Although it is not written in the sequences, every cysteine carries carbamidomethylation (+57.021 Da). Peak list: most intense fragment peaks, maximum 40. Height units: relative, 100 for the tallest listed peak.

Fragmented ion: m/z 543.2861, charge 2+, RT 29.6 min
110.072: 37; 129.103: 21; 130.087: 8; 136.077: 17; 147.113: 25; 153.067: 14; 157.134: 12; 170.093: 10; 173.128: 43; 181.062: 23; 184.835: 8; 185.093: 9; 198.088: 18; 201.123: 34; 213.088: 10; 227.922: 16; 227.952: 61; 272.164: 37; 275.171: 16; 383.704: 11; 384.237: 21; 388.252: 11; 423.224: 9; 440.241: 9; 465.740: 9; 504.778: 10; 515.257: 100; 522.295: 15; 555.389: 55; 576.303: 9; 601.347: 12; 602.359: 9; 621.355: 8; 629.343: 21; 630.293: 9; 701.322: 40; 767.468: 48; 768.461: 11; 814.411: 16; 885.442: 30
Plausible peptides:
  SLALADPENR, probability 98%
Modifications: none
Calculated mass: 1084.5513 Da
Mass error: +5.9 ppm
Share of listed intensity explained: 35%
Bond coverage: 5 of 9
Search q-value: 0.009
Measured neutral mass: 1084.558 Da
Fragment matches:
mz,ion
173.13,a2
201.12,b2
272.16,b3
515.26,y4
630.29,y5
701.32,y6
814.41,y7
885.44,y8

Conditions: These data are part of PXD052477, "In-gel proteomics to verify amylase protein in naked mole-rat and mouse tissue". Organisms in this study: Mus musculus and Heterocephalus glaber. Conditions of this sample: extract: in-gel tryptic digest. Proteins were digested with trypsin. Data were collected with HCD fragmentation on Orbitrap Exploris 480.